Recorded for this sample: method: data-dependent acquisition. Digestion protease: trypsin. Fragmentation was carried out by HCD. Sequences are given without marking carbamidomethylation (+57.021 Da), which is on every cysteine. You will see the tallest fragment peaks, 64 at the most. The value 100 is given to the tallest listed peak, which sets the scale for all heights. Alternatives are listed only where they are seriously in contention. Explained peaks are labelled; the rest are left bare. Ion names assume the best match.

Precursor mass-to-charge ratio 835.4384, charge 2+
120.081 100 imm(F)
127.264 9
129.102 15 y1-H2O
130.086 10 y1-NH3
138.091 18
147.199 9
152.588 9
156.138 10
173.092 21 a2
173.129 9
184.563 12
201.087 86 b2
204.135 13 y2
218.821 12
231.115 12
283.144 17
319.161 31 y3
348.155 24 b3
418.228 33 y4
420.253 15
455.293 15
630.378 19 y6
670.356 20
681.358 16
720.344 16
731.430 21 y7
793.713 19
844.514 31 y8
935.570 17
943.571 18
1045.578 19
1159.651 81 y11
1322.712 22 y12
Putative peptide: AEFYSEVLTIVVDGK - confident
Chemical formula: C77H120N16O25
Theoretical neutral mass: 1668.8611 Da
Error: +0.7 ppm
Bond coverage: 9 of 14
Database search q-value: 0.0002
Residues the ladder does not order: A1-E2, S5-V7, I10-V11, G14-K15